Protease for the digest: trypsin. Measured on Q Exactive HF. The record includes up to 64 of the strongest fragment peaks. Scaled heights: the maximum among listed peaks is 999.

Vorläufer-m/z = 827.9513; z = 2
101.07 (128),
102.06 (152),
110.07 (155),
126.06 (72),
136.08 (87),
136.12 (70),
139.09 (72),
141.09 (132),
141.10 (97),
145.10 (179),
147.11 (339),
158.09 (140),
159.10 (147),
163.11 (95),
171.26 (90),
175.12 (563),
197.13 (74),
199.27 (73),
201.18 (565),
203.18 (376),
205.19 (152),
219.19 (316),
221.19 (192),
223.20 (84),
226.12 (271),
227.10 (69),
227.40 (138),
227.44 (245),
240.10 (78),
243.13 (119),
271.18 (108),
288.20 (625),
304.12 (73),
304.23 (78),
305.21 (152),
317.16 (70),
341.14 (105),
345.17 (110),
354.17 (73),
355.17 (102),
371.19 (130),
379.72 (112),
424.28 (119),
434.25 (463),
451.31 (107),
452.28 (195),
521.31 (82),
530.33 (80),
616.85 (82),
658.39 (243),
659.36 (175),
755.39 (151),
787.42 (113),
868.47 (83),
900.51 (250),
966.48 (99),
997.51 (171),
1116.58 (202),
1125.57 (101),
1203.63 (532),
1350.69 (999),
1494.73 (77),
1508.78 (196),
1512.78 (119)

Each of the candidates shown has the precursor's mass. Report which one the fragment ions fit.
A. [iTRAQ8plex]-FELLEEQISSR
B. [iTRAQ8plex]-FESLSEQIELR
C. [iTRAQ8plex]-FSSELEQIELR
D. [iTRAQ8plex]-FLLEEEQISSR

C, namely [iTRAQ8plex]-FSSELEQIELR.

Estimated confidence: 99%
Fragment assignments: 175.12 is y1, 288.20 is y2, 530.33 is y4, 658.39 is y5, 787.42 is y6, 900.51 is y7, 1116.58 is y9, 1203.63 is y10, 452.28 is b1, 755.39 is b4, 868.47 is b5, 997.51 is b6, 1125.57 is b7, 158.09 is y1-NH3, 271.18 is y2-NH3, 521.31 is b2-H2O, 1350.69 is b9-NH3, 424.28 is a1, 243.13 is internal EL, 371.19 is internal LEQ, 101.07 is imm Q, 102.06 is imm E